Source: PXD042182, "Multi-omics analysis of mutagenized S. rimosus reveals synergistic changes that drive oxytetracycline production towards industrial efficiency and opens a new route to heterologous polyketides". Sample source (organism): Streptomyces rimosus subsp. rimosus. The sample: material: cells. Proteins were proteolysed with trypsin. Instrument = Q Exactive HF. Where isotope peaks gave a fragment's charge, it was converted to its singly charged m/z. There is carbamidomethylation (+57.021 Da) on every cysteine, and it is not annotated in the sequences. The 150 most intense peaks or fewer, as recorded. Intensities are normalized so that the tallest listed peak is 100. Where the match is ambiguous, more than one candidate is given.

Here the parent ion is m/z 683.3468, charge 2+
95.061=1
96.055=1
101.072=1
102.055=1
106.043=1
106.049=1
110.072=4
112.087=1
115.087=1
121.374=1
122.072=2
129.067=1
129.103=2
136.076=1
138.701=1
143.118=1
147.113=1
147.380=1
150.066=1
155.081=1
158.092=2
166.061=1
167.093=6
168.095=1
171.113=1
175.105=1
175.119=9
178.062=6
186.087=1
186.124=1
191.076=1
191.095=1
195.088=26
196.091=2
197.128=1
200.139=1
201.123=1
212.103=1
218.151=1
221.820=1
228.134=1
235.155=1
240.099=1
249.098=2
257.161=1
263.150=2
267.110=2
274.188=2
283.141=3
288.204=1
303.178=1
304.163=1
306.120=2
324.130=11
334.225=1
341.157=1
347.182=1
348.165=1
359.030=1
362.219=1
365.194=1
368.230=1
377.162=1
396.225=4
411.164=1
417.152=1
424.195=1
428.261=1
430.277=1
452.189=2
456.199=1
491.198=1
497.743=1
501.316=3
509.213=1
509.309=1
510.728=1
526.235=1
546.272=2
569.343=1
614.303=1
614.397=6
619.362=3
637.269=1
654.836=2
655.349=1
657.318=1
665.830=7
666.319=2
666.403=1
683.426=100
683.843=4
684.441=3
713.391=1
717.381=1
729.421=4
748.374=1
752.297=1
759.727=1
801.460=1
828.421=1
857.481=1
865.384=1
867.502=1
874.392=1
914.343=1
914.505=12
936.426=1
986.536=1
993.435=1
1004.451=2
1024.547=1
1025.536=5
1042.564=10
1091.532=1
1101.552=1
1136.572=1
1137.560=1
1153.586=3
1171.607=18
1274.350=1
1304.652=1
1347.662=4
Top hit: GHEQGQDIAGVVR, 0.99
Modified residues: none
Chemical formula: C56H92N20O20
Monoisotopic mass: 1364.6797 Da
Explained intensity: 44%
Cleavages seen: 12 of 12
Protein match: UDP-N-acetylmuramoyl-L-alanyl-D-glutamate--2,6-diaminopimelate ligase (murE, A0ABY3ZAI1)
Precursor neutral mass: 1364.679 Da
Order not shown by the fragments: none
Assignments:
m/z 101.072: immonium Q
m/z 102.055: immonium E
m/z 110.072: immonium H
m/z 112.087: immonium R-17
m/z 129.067: int(AG)
m/z 158.092: y1-17
m/z 167.093: a2
m/z 168.095: a2 13C
m/z 175.119: y1
m/z 186.087: int(QG)
m/z 195.088: b2
m/z 196.091: b2 13C
m/z 228.134: int(AGV)
m/z 249.098: int(HE-18)
m/z 257.161: y2-17
m/z 267.110: int(HE)
m/z 274.188: y2
m/z 306.120: b3-18
m/z 324.130: b3
m/z 424.195: a4
m/z 430.277: y4
m/z 452.189: b4
m/z 491.198: b5-18
m/z 501.316: y5
m/z 509.213: b5
m/z 614.397: y6
m/z 637.269: b6
m/z 654.836: y12^2
m/z 729.421: y7
m/z 752.297: b7
m/z 857.481: y8
m/z 865.384: b8
m/z 914.505: y9
m/z 936.426: b9
m/z 993.435: b10
m/z 1024.547: y10-18
m/z 1025.536: y10-17
m/z 1042.564: y10
m/z 1153.586: y11-18
m/z 1171.607: y11